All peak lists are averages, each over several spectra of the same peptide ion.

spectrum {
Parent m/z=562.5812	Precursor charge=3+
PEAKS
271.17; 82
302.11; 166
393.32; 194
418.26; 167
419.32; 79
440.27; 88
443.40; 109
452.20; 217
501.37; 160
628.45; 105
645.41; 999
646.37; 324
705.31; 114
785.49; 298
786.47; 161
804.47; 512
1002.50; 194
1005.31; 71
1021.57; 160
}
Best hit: SC[+57.0215]M[+15.9949]GLTGC[+57.0215]GTIDELR - about even, 60%; alternatively anything else - about even, 40%
Annotation:
mz,ion
645.41,y(5)
452.20,b(4)
271.17,y(2)-NH3
628.45,y(5)-NH3
785.49,y(7)-H2O
393.32,y(7)-H2O^2
1002.50,y(9)-H2O
705.31,b(7)-H2O
786.47,y(7)-H2O+i

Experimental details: Organism of origin: Escherichia coli. Ion dissociation was performed by HCD. Fragments were measured at unit resolution, so match them within 0.5 m/z.